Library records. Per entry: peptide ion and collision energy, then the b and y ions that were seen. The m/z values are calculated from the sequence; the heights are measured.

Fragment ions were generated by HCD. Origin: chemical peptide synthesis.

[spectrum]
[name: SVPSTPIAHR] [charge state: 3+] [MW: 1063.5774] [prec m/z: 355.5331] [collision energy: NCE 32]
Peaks
• 156.593|4 y2^2
• 175.119|61 y1
• 187.108|17 b2
• 192.111|3 y3^2
• 248.653|1 y4^2
• 297.180|34 y5^2
• 312.178|21 y2
• 347.703|3 y6^2
• 383.215|75 y3
• 496.299|30 y4
• 593.352|100 y5
• 694.399|17 y6
• 781.432|38 y7

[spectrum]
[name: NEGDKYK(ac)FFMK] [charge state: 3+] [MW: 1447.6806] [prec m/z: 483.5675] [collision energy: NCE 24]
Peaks
• 147.113|9 y1
• 244.093|10 b2
• 278.153|7 y2
• 286.649|2 y4^2
• 371.701|4 y5^2
• 425.222|12 y3
• 453.233|3 y6^2
• 517.281|9 y7^2
• 572.290|29 y4
• 574.794|10 y8^2
• 603.305|100 y9^2
• 667.826|20 y10^2
• 707.299|2 b6
• 742.396|6 y5
• 905.459|8 y6

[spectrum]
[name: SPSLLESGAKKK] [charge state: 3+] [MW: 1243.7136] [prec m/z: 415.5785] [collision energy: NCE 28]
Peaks
• 147.113|36 y1
• 185.092|59 b2
• 309.700|13 y6^2
• 385.208|14 b4
• 430.764|22 y8^2
• 487.306|16 y9^2
• 530.822|100 y10^2
• 579.348|16 y11^2
• 618.393|39 y6
• 747.436|45 y7
• 860.520|22 y8

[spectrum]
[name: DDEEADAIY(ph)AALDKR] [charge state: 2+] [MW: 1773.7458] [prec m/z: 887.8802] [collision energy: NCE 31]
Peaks
• 175.119|62 y1
• 303.214|100 y2
• 360.104|17 b3
• 489.146|23 b4
• 515.260|17 y8^2
• 531.325|15 y4
• 602.362|16 y5
• 643.811|18 y11^2
• 673.399|19 y6
• 916.429|82 y7
• 1029.513|74 y8
• 1100.550|71 y9
• 1215.577|30 y10
• 1286.614|27 y11

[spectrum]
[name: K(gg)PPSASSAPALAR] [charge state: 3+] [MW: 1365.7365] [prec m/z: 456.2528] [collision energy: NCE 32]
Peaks
• 175.119|7 y1
• 246.156|3 y2
• 264.169|37 y5^2
• 298.164|1 b5^2
• 340.198|5 b2
• 359.240|12 y3
• 430.277|25 y4
• 524.283|6 b4
• 527.330|100 y5
• 595.320|10 b5
• 598.367|6 y6
• 682.352|4 b6
• 685.399|6 y7
• 769.384|7 b7
• 772.431|2 y8
• 840.421|5 b8

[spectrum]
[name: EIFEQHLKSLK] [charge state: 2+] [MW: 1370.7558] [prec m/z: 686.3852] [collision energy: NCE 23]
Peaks
• 147.113|51 y1
• 243.134|22 b2
• 260.197|15 y2
• 347.229|49 y3
• 390.202|8 b3
• 475.324|23 y4
• 491.788|8 y8^2
• 519.245|8 b4
• 556.790|7 b9^2
• 565.322|100 y9^2
• 588.408|14 y5
• 613.332|14 b10^2
• 621.864|27 y10^2
• 725.467|24 y6
• 784.362|16 b6
• 853.525|25 y7
• 897.446|32 b7
• 982.568|21 y8
• 1025.542|25 b8
• 1129.636|42 y9
• 1225.658|15 b10

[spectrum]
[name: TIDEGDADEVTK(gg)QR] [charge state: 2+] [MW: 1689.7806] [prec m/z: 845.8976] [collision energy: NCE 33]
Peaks
• 175.119|20 y1
• 215.139|42 b2
• 303.178|28 y2
• 330.166|41 b3
• 459.209|6 b4
• 545.315|33 y3
• 616.797|3 y10^2
• 631.257|3 b6
• 646.363|100 y4
• 681.318|3 y11^2
• 738.832|4 y12^2
• 745.432|63 y5
• 874.474|79 y6
• 989.501|86 y7
• 1060.538|85 y8
• 1175.565|39 y9
• 1232.587|90 y10
• 1361.629|34 y11
• 1476.656|86 y12

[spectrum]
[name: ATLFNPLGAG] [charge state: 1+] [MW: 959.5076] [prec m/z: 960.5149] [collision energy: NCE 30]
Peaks
• 204.098|3 y3
• 286.176|7 b3
• 317.182|8 y4
• 414.235|100 y5
• 433.245|9 b4
• 528.278|16 y6
• 547.287|9 b5
• 644.340|5 b6
• 757.424|5 b7
• 885.483|4 b9

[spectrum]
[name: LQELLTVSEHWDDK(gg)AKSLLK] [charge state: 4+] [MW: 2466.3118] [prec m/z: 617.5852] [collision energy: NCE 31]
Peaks
• 147.113|20 y1
• 187.144|7 y3^2
• 242.150|53 b2
• 260.197|5 y2
• 371.193|19 b3
• 451.295|5 y7^2
• 460.313|7 y4
• 484.277|5 b4
• 485.597|4 y11^3
• 508.809|8 y8^2
• 557.621|7 y13^3
• 566.322|4 y9^2
• 590.644|8 y14^3
• 624.327|25 y15^3
• 659.362|10 y10^2
• 662.021|31 y16^3
• 699.716|12 y17^3
• 727.891|30 y11^2
• 736.715|28 b18^3
• 742.730|10 y18^3
• 774.409|13 b19^3
• 792.412|12 y12^2
• 835.928|72 y13^2
• 885.463|46 y14^2
• 935.987|100 y15^2
• 992.529|47 y16^2
• 1049.071|6 y17^2
• 1317.716|5 y10

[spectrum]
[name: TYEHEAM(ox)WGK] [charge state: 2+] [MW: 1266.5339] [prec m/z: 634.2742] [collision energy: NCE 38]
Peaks
• 147.113|60 y1
• 204.134|100 y2
• 265.118|53 b2
• 390.214|65 y3
• 394.161|8 b3
• 437.697|30 y7^2
• 531.220|28 b4
• 537.249|22 y4
• 608.286|24 y5
• 660.262|39 b5
• 731.299|36 b6
• 737.329|29 y6
• 874.388|17 y7
• 878.335|12 b7

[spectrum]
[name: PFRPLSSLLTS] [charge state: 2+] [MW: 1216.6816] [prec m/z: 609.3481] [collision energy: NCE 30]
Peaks
• 106.050|7 y1
• 207.098|61 y2
• 245.128|5 b2
• 320.182|5 y3
• 349.703|2 b6^2
• 393.219|19 b7^2
• 401.230|15 b3
• 449.761|46 b8^2
• 506.303|28 b9^2
• 556.827|26 b10^2
• 607.330|2 y6
• 611.366|7 b5
• 698.398|6 b6
• 785.430|29 b7
• 898.515|100 b8
• 973.568|2 y9
• 1011.599|76 b9
• 1112.646|2 b10

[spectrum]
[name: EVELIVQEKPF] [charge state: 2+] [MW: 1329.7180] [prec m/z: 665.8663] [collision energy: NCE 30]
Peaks
• 166.086|59 y1
• 229.118|34 b2
• 263.139|100 y2
• 358.161|62 b3
• 374.205|4 y6^2
• 391.234|28 y3
• 430.747|2 y7^2
• 471.245|39 b4
• 520.277|16 y4
• 584.329|16 b5
• 648.335|30 y5
• 683.397|5 b6
• 747.404|62 y6
• 811.456|2 b7
• 860.488|23 y7
• 940.499|4 b8
• 973.572|12 y8
• 1102.614|15 y9